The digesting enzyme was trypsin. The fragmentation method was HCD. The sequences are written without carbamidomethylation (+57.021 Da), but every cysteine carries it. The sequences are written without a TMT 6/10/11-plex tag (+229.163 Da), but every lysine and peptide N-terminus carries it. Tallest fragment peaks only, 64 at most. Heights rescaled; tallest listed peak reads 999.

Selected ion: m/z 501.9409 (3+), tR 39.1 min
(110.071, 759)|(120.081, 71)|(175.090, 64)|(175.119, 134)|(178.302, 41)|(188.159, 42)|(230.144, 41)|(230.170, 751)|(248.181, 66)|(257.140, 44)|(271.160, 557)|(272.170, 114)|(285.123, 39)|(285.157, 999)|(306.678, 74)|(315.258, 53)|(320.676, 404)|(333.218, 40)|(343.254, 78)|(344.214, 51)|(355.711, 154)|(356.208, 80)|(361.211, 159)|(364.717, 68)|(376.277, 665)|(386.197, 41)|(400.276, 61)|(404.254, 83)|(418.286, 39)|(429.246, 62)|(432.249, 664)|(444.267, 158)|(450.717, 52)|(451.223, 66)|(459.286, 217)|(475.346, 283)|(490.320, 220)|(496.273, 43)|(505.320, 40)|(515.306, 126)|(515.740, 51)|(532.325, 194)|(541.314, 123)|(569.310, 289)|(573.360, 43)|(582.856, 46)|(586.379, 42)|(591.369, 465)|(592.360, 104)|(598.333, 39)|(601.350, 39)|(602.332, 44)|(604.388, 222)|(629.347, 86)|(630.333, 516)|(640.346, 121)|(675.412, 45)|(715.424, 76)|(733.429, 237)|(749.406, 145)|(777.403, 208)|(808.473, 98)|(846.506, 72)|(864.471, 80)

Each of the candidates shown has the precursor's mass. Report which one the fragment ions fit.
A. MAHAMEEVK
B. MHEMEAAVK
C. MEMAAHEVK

A: MAHAMEEVK. b and y ion matches: 13 for A, 3 for B and 5 for C.

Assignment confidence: 0.99
Fragment assignments: imm. H at 110.071, intact tag at 230.170, b(3)^2+ at 285.157, b(4)^2+ at 320.676, a(1) at 333.218, b(1) at 361.211, y(1) at 376.277, b(5)^2+ at 386.197, a(2) at 404.254, b(2) at 432.249, b(6)^2+ at 450.717, y(2) at 475.346, a(3) at 541.314, b(3) at 569.310, y(3)-18 at 586.379, y(3) at 604.388, b(4) at 640.346, y(4)-18 at 715.424, y(4) at 733.429, y(5) at 864.471